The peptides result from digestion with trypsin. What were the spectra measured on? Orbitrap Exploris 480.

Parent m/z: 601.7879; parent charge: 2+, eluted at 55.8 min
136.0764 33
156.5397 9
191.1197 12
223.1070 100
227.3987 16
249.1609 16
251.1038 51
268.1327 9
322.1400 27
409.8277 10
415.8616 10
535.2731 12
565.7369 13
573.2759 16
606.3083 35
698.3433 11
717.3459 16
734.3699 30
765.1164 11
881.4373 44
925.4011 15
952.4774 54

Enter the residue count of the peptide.
Residue count: 11.

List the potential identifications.
  SYAFQATEASK, probability 0.99

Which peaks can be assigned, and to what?
223.1070: a2, 952.4774: y9, 251.1038: b2, 881.4373: y8, 606.3083: y6, 136.0764: immonium Y, 734.3699: y7, 322.1400: b3, 717.3459: y7-NH3, 535.2731: y5

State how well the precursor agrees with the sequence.
The theoretical value, m/z 601.7880, yields a relative error of -0.2 ppm.

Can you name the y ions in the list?
y5, y6, y7, y8 and y9.

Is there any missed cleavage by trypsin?
Count: 0.